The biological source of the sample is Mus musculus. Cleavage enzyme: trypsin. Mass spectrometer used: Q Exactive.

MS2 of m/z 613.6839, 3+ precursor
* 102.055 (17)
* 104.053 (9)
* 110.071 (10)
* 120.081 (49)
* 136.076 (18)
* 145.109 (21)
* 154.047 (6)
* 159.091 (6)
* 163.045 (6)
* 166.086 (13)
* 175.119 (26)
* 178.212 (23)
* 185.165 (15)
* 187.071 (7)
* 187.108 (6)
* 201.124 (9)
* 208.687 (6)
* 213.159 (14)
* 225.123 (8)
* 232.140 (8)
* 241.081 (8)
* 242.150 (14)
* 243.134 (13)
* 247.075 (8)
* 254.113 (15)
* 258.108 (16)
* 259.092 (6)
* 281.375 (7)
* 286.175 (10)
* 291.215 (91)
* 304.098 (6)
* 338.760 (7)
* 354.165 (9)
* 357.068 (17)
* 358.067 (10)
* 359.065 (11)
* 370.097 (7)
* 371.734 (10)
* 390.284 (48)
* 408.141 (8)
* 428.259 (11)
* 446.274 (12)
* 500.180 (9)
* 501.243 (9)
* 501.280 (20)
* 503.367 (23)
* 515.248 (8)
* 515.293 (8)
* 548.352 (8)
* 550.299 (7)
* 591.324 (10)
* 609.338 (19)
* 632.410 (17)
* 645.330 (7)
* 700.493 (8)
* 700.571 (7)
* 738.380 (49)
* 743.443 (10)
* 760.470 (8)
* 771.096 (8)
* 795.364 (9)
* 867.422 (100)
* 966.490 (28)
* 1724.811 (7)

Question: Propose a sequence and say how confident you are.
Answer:
* (+144.10)-SLTYEEVLQELVK(+144.10) (0.99)

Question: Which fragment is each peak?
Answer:
102.055,immonium E
136.076,immonium Y
145.109,cleaved tag
185.165,VL-CO internal
213.159,VL internal
225.123,EL-H2O internal
232.140,b1
241.081,EE-H2O internal
242.150,LQ internal
243.134,EL internal
258.108,QE internal
259.092,EE internal
291.215,y1
371.734,y5-H2O(2+)
390.284,y2
428.259,b3-H2O
446.274,b3
503.367,y3
591.324,b4-H2O
609.338,b4
632.410,y4
738.380,b5
743.443,y5-NH3
760.470,y5
867.422,b6
966.490,b7